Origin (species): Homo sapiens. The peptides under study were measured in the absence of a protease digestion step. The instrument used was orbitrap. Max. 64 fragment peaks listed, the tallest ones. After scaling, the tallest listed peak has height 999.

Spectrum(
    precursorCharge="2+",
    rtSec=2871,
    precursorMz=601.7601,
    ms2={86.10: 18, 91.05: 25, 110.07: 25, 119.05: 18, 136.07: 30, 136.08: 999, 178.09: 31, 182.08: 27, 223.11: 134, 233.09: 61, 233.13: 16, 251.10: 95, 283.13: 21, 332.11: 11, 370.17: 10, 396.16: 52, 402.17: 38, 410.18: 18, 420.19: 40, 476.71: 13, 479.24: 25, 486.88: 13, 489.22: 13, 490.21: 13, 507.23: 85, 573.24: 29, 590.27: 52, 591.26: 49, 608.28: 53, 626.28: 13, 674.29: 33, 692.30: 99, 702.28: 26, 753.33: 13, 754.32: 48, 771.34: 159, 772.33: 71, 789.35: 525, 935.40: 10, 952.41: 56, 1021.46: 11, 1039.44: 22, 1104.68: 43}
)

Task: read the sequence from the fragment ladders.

The precursor has m/z 601.7601 and charge 2+, which gives a neutral mass of 1201.506 Da.

y ions in order from the C-terminus, measured from water plus a proton (19.018):
y1 182.08: +163.06 = Y
y2 283.13: +101.05 = T
y3 420.19: +137.06 = H
y5 591.26: +171.07 = possibly G + N (order not shown)
y6 692.30: +101.04 = T
y7 789.35: +97.05 = P
y8 952.41: +163.06 = Y
y9 1039.44: +87.03 = S
Difference between MH+ and the last y ion: 163.07 = Y

Partial sequence: YSYPT[gap 171.07]HTY.

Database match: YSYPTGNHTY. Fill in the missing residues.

- GN: calculated 171.064, observed 171.07
Whole peptide: calculated 1201.504 Da, measured 1201.506.

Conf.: 99%
Fragment assignments: 182.08: y1, 283.13: y2, 420.19: y3, 591.26: y5, 692.30: y6, 789.35: y7, 952.41: y8, 476.71: y8^2, 1039.44: y9, 251.10: b2, 402.17: y3-H2O, 573.24: y5-H2O, 674.29: y6-H2O, 771.34: y7-H2O, 772.33: y7-NH3, 935.40: y8-NH3, 233.09: b2-H2O, 396.16: b3-H2O, 223.11: a2, 370.17: internal-PTGN, 410.18: internal-TGNH, 507.23: internal-PTGNH, 608.28: internal-PTGNHT, 110.07: Imm-H, 136.08: Imm-Y